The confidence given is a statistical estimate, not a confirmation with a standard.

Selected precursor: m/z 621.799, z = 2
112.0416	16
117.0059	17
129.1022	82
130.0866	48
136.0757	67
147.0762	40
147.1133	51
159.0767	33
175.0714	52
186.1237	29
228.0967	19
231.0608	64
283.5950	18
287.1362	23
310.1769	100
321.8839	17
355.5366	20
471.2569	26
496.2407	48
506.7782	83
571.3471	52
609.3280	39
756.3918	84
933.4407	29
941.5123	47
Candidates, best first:
#1 DDAGKFIGEYK	90%
Mods: none
Cleavages seen: 7 of 10
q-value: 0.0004
Protein's organism: Eubacterium maltosivorans
Neutral mass: 1241.583 Da
Order not fixed by the main ion series: G4-K5, G8-E9
Labelled peaks: 147.1133 y1, 310.1769 y2, 496.2407 y4, 609.3280 y5, 756.3918 y6, 941.5123 y8, 471.2569 y8++, 506.7782 y9++, 231.0608 b2, 933.4407 b9, 129.1022 y1-H2O, 130.0866 y1-NH3, 186.1237 int GK, 136.0757 Y immonium

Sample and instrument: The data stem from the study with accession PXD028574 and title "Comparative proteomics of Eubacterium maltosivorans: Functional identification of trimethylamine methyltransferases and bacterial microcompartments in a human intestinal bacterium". Species sampled: Eubacterium maltosivorans. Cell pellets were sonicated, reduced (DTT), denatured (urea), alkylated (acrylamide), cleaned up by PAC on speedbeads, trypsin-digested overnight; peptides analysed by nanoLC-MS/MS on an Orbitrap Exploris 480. Experimental condition: material: cells; medium: basal medium with 2.5 g/L peptone and 2.5 g/L yeast extract; time: late exponential phase. The protein sample was treated with trypsin for digestion. Spectra were acquired by HCD fragmentation; the instrument was Orbitrap Exploris 480.